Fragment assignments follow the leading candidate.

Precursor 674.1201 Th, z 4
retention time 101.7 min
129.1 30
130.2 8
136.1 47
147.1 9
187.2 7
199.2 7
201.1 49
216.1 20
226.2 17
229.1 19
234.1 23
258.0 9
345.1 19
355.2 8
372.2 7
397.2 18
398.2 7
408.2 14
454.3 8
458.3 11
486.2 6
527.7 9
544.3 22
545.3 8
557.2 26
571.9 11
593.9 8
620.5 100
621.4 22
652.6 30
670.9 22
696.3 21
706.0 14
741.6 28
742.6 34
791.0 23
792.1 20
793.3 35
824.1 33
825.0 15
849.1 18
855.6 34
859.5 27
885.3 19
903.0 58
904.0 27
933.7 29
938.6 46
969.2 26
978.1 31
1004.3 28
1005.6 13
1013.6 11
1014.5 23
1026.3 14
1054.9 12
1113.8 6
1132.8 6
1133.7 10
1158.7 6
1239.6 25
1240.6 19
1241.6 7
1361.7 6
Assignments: {"1239.6": "y(11)", "620.5": "y(11)++", "706.0": "y(12)++", "741.6": "y(13)++", "791.0": "y(14)++", "527.7": "y(14)+++", "855.6": "y(15)++", "933.7": "y(17)++", "969.2": "y(18)++", "229.1": "b(2)", "486.2": "b(5)", "885.3": "b(10)", "1113.8": "b(12)", "1005.6": "y(9)-H2O", "397.2": "b(4)-H2O", "201.1": "a(2)", "458.3": "a(5)", "398.2": "b(4)-H2O isotope", "1240.6": "y(11) isotope"}
Peptide candidates:
* DIADAVTAAGVEVAK[Carbamyl]SEVRLPNGVLR - 0.40
Measured neutral mass: 2692.451 Da

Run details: Digestion protease: trypsin. Fragmentation: HCD; instrument: Orbitrap Fusion. Fragment masses are of low resolution, good to about 0.5 m/z.